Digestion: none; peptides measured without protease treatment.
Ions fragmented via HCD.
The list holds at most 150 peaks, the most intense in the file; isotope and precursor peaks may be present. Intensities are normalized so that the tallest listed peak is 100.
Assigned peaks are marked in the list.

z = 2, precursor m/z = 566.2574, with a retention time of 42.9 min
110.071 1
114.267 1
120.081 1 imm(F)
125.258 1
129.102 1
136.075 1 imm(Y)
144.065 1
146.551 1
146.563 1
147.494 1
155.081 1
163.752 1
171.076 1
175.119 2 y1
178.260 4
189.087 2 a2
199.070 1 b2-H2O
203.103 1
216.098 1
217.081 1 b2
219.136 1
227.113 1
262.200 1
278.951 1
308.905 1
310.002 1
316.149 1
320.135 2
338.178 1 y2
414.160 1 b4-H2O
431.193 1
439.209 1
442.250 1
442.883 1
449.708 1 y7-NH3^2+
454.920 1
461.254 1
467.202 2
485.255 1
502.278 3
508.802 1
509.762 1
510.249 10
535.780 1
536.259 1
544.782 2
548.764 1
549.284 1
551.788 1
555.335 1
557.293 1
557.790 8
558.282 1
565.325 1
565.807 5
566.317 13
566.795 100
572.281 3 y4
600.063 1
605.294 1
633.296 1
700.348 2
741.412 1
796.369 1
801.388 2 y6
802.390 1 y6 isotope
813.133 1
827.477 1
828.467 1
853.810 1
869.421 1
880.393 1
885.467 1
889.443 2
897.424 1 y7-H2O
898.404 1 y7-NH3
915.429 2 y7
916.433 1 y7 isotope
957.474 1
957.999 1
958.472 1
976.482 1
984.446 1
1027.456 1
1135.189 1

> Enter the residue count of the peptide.
Length: 9 residues.

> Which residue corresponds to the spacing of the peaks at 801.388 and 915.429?
They sit 114.041 apart, and that matches asparagine (N) (residue mass 114.043).

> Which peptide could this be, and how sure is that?
#1 DTNTQSFYR 99%

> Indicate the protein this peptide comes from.
F-box only protein 25 (FBXO25, Q8TCJ0), residues 75 to 83.

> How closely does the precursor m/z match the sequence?
The deviation from the calculated m/z of 566.2569 is +0.9 ppm.

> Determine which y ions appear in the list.
y1, y2, y4, y6 and y7.

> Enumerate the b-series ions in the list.
b2.